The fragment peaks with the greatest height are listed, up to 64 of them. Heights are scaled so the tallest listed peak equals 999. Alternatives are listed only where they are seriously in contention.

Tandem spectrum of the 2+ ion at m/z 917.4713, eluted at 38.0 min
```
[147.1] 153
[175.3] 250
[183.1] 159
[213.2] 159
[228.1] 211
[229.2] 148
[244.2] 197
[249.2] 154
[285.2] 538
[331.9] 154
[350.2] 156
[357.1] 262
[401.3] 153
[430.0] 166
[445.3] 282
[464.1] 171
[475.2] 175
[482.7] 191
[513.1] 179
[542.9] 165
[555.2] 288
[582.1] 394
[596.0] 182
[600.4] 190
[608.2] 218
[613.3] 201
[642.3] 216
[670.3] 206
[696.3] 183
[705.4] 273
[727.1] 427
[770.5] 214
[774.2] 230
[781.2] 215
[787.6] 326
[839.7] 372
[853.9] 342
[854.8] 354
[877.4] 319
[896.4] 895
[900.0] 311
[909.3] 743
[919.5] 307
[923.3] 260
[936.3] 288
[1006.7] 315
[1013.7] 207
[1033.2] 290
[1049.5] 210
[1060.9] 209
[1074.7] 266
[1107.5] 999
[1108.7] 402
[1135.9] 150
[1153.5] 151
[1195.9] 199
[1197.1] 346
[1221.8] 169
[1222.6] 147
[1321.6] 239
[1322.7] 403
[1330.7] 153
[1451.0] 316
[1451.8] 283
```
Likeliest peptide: GVQVETITEGDGRTFPK [near certain]
Theoretical neutral mass: 1832.9268 Da
Explained intensity: 30%
Interpreted peaks:
m/z 147.1: y(1)+
m/z 244.2: y(2)+
m/z 705.4: y(6)+
m/z 877.4: y(8)+
m/z 1006.7: y(9)+
m/z 1107.5: y(10)+
m/z 1321.6: y(12)+
m/z 1451.0: y(13)+
m/z 839.7: y(15)++
m/z 285.2: b(3)+
m/z 513.1: b(5)+
m/z 475.2: y(4)-NH3+
m/z 909.3: p-NH3++
m/z 1108.7: y(10)+ M+1

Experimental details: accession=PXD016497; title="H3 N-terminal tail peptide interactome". Organism(s): Xenopus laevis. Sample conditions: material: egg extract; extract: biotinylated H3.3 N-terminal tail peptide pull-down, streptavidin beads. Proteins were digested with trypsin. Fragmentation by HCD; spectra measured on Orbitrap Fusion. MS2 resolution: low (0.5 m/z tolerance).